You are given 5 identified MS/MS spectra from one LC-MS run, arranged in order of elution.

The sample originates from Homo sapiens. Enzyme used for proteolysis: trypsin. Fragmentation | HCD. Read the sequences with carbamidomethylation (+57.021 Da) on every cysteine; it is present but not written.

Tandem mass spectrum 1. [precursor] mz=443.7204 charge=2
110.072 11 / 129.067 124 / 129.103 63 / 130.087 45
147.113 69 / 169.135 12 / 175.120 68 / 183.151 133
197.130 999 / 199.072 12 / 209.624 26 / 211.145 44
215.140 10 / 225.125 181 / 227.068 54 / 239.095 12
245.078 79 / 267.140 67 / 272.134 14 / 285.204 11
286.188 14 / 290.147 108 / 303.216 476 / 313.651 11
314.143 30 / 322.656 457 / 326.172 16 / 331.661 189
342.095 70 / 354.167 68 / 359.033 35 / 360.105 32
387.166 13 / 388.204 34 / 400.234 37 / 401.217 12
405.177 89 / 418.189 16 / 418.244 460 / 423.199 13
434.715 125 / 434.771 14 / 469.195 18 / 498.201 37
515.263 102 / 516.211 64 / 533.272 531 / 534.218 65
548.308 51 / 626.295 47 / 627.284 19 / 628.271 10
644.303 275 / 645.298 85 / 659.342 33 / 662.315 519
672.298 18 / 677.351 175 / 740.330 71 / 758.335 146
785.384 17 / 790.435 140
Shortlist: {"(-17.03)-QIEDDRK": "very strong, 99%"}
Formula: C36H59N11O15
Precursor mass error: +7.9 ppm
Source protein: Noelin-3 (OLFM3, Q96PB7)
Observed mass: 885.426 Da
Peak labels: y1-18 = 129.103; y1-17 = 130.087; y1 = 147.113; a2 = 197.130; b2 = 225.125; int(ED-18) = 227.068; int(ED) = 245.078; y4^2 = 267.140; y2-18 = 285.204; y2-17 = 286.188; y2 = 303.216; y5-18^2 = 322.656; a3 = 326.172; y5^2 = 331.661; int(EDD-18) = 342.095; b3 = 354.167; int(EDD) = 360.105; int(DDR) = 387.166; y6^2 = 388.204; y3-18 = 400.234; y3-17 = 401.217; y3 = 418.244; precursor-18^2 = 434.715; b4 = 469.195; y4-18 = 515.263; int(EDDR) = 516.211; y4 = 533.272; y5-18 = 644.303; y5 = 662.315; b6 = 740.330

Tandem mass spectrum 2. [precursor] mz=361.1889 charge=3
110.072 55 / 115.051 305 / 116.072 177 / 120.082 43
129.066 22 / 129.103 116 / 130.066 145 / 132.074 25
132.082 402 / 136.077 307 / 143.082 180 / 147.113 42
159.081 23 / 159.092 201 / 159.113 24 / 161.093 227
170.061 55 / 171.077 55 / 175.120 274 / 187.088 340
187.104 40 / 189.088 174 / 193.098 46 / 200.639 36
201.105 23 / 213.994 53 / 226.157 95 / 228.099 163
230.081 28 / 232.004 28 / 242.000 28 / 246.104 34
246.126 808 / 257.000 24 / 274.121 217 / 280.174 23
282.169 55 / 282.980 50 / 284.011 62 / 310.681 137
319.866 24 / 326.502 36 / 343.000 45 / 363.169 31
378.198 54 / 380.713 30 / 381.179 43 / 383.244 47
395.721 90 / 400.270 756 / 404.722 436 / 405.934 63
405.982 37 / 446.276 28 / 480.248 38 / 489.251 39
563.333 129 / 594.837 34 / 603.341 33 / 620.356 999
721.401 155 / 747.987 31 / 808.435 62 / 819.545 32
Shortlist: {"SWSTGYPKR": "very strong, 99%"}
Formula: C49H72N14O14
Precursor mass error: +8.9 ppm
Source protein: Noelin-3 (OLFM3, Q96PB7)
Observed mass: 1080.545 Da
Peak labels: imm. Y = 136.077; imm. W = 159.092; int(ST-28) = 161.093; int(ST-18) = 171.077; y1 = 175.120; int(ST) = 189.088; y3^2 = 200.639; int(PK) = 226.157; a2 = 246.126; b2 = 274.121; y4^2 = 282.169; y5^2 = 310.681; y3-17 = 383.244; y7-18^2 = 395.721; y3 = 400.270; y7^2 = 404.722; y8-17^2 = 489.251; y4 = 563.333; y5 = 620.356; y6 = 721.401; y7 = 808.435

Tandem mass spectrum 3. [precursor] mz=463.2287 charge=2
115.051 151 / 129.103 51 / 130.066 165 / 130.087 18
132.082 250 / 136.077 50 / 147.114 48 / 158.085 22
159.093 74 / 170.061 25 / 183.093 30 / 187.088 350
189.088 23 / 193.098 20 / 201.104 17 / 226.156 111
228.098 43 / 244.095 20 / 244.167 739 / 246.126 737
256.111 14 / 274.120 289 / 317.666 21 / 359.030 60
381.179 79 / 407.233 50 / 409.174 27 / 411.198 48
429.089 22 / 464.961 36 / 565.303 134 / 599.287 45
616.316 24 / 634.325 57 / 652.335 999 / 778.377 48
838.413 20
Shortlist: {"SWSTGYPK": "very strong, 99%"}
Formula: C43H60N10O13
Precursor mass error: +9.4 ppm
Source protein: Noelin-3 (OLFM3, Q96PB7)
Observed mass: 924.443 Da
Peak labels: y1-18 = 129.103; y1-17 = 130.087; imm. Y = 136.077; y1 = 147.114; imm. W = 159.093; int(ST) = 189.088; y2-18 = 226.156; y2 = 244.167; a2 = 246.126; b2-18 = 256.111; b2 = 274.120; y6-18^2 = 317.666; y3 = 407.233; int(STGY) = 409.174; y7-17^2 = 411.198; y5 = 565.303; y6-18 = 634.325; y6 = 652.335; y7 = 838.413

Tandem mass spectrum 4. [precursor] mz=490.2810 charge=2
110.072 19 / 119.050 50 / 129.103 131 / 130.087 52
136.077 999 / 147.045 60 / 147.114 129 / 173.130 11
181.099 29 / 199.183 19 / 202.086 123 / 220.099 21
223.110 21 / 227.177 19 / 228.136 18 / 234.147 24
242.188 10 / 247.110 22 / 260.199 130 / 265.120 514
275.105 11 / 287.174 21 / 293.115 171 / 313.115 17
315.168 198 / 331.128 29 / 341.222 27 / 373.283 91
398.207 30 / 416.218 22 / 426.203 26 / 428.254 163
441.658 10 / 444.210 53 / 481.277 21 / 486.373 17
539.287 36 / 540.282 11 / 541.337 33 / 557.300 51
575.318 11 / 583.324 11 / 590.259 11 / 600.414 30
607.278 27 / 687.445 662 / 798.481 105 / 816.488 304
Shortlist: {"YQ(+0.98)SNIIIK": "very strong, 99%"}
Formula: C45H74N10O14
Precursor mass error: +9.0 ppm
Source protein: Noelin-3 (OLFM3, Q96PB7)
Observed mass: 978.547 Da
Peak labels: y1-18 = 129.103; y1-17 = 130.087; imm. Y = 136.077; y1 = 147.114; int(II-28) = 199.183; int(SN) = 202.086; int(II) = 227.177; int(NI) = 228.136; y2-18 = 242.188; y2 = 260.199; a2 = 265.120; b2-18 = 275.105; b2 = 293.115; int(Q(+0.98)SN-18) = 313.115; int(SNI) = 315.168; int(Q(+0.98)SN) = 331.128; int(NII) = 341.222; y3 = 373.283; int(SNII) = 428.254; int(Q(+0.98)SNI) = 444.210; precursor-18^2 = 481.277; y4 = 486.373; y5 = 600.414; b5 = 607.278; y6 = 687.445; y7-18 = 798.481; y7 = 816.488

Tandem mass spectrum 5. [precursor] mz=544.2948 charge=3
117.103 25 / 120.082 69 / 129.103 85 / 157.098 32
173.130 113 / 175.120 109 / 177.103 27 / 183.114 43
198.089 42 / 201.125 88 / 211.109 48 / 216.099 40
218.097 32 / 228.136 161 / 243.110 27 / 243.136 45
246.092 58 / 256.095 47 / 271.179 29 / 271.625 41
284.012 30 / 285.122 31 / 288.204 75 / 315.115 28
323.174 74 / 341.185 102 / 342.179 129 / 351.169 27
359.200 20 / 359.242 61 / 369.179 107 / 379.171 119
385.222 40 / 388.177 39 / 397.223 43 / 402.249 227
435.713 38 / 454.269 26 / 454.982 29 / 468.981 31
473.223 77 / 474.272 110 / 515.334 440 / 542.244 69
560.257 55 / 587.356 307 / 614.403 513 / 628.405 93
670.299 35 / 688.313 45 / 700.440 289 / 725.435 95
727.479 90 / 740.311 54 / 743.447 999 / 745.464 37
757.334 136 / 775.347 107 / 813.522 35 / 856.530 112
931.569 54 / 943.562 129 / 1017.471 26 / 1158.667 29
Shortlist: {"VQNMSQSIEVLNLR": "very strong, 99%"}
Formula: C68H119N21O23S
Precursor mass error: +7.2 ppm
Source protein: Noelin-3 (OLFM3, Q96PB7)
Observed mass: 1629.863 Da
Peak labels: int(SI-28) = 173.130; y1 = 175.120; int(SI-18) = 183.114; int(SQ-18) = 198.089; int(SI) = 201.125; b2-17 = 211.109; int(SQ) = 216.099; int(NM-28) = 218.097; b2 = 228.136; int(QN) = 243.110; int(IE) = 243.136; int(NM) = 246.092; y2-17 = 271.179; y2 = 288.204; b3 = 342.179; y3-17 = 385.222; y3 = 402.249; b4 = 473.223; y4 = 515.334; b5-18 = 542.244; b5 = 560.257; y5 = 614.403; b6-18 = 670.299; b6 = 688.313; y6-18 = 725.435; y6 = 743.447; b7-18 = 757.334; b7 = 775.347; y7 = 856.530; y8 = 943.562; b9 = 1017.471; y10 = 1158.667